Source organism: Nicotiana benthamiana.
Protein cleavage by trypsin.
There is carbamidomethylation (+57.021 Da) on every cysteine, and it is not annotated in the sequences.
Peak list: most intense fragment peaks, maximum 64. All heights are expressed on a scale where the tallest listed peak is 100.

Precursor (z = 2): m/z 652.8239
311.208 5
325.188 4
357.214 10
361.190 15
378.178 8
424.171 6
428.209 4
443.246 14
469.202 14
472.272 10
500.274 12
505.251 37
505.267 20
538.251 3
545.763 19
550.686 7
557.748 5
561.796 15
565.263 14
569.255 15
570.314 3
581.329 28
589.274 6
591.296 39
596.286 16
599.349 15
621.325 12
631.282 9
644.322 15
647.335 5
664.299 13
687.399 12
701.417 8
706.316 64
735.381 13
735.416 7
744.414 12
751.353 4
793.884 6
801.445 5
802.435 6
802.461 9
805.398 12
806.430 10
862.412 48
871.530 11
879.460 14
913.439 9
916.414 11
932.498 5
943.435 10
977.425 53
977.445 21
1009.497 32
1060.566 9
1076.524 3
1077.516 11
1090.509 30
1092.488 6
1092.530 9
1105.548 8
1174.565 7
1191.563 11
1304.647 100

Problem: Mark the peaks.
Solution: y3 at 361.19, y5 at 591.30, y6 at 706.32, y7 at 805.40, y8 at 862.41, y9 at 977.45, y10 at 1090.51, y10^2+ at 545.76, y11 at 1191.56, y11^2+ at 596.29, b4 at 443.25, b5 at 500.27, b6 at 599.35, b6-H2O at 581.33, precursor-NH3^2+ at 644.32

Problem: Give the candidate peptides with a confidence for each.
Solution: LTLDGVDVMGER
ID confidence: almost certain, 99%
Close rivals: none

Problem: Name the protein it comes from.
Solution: Lipase ROG1 (LOC104225786, A0A1U7W7F1, Nicotiana sylvestris), residues 78 to 89 (shared; other genes: 4).

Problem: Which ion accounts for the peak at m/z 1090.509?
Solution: The ion observed at m/z 1090.509 is y10. It represents the last 10 residues (LDGVDVMGER), charge 1+.

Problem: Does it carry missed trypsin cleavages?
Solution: Zero.